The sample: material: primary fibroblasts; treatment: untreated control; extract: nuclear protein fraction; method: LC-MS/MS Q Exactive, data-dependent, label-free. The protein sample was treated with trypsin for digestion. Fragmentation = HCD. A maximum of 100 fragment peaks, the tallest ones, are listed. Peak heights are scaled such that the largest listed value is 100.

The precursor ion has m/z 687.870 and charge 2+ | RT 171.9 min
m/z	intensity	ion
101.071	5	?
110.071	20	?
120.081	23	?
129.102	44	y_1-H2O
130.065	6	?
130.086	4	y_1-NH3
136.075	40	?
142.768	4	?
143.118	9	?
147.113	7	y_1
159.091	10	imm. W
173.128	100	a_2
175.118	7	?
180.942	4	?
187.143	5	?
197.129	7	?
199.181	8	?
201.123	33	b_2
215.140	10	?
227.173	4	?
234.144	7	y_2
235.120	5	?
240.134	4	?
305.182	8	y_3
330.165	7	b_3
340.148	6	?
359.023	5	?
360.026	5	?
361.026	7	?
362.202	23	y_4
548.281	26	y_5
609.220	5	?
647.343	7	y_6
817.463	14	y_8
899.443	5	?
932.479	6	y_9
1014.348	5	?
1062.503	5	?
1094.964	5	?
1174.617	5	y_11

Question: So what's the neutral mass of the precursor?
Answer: 1373.725 Da, which is the difference m/z − 1.00728 multiplied by 2.

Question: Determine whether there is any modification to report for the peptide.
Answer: Yes. Reportable: deamidation on Q3.

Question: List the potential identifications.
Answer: SIQ[Deamidated]LDGLVWGASK
Confidence: confident
Alternative assignments: n/a

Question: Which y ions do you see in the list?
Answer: y1, y2, y3, y4, y5, y6, y8, y9 and y11.